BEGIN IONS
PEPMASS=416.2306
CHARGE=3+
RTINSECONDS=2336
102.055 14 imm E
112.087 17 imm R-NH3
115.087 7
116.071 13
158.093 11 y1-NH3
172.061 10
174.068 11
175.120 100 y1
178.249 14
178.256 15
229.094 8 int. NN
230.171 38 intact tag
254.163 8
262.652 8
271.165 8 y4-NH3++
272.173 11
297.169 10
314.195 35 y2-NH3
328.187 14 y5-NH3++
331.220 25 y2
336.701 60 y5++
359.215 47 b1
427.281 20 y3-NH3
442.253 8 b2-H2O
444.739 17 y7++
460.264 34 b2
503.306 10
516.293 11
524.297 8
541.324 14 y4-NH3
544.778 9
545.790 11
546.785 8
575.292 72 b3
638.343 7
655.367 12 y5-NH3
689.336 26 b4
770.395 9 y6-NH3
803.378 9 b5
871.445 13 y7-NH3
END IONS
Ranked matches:
1) (+229.16)-ETDNNLRR (confidence 99%)
Calculated monoisotopic mass: 1245.6629 Da
Error: +5.7 ppm
Matched intensity: 78%
Backbone bonds with an ion: 7 of 7
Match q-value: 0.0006
Precursor neutral mass: 1245.670 Da

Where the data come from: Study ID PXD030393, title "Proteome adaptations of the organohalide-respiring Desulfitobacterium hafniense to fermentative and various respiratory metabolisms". Species of origin: Desulfitobacterium hafniense DCB-2. The sample: strain: DCB-2; material: cells; extract: OFF-Gel peptide fraction; fraction: 06. The proteins had been digested by trypsin. Mass spectrometer Orbitrap Fusion Lumos, fragmentation HCD.